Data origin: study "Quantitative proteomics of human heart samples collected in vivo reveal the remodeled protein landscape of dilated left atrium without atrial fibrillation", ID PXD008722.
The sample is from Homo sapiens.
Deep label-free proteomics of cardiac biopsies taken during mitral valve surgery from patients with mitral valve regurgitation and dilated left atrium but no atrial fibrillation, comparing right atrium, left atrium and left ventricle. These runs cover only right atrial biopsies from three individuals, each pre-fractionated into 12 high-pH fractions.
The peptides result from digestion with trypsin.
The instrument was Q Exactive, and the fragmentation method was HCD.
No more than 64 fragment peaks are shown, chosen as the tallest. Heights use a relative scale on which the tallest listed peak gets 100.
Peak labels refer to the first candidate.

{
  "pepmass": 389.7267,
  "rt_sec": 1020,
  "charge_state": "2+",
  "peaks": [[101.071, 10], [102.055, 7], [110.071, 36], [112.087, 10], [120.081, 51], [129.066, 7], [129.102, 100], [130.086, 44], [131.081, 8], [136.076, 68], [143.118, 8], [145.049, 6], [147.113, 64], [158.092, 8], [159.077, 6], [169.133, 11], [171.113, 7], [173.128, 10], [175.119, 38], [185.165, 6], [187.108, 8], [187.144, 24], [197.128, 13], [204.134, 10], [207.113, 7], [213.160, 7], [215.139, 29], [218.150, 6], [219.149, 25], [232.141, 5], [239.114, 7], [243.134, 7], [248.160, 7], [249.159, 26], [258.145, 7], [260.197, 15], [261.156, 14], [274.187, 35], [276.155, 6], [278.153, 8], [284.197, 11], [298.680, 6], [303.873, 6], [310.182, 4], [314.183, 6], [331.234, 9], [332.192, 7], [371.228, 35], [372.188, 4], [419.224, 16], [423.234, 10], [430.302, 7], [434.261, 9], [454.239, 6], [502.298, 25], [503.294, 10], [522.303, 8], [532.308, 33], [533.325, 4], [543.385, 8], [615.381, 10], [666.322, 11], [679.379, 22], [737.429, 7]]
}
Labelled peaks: {"y1 +K": 147.11, "y2 +G": 204.13, "y3 +Q": 332.19, "y4 +S": 419.22, "y5 +L": 532.31, "y6 +F": 679.38, "y1-H2O": 129.10, "y1-NH3": 130.09, "y2-NH3": 187.11, "y3-H2O": 314.18, "y5-NH3²⁺": 258.15, "a2": 219.15, "Q immonium": 101.07, "F immonium": 120.08}
Rank 1: VFLSQGK
Match confidence: very strong, 99%
Next best: none
Formula: C36H59N9O10; Bonds covered: 6 of 6; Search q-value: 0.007; Source protein: ABC-type organic anion transporter ABCA8 (ABCA8, O94911); Precursor neutral mass: 777.439 Da; Order not fixed by the main ion series: none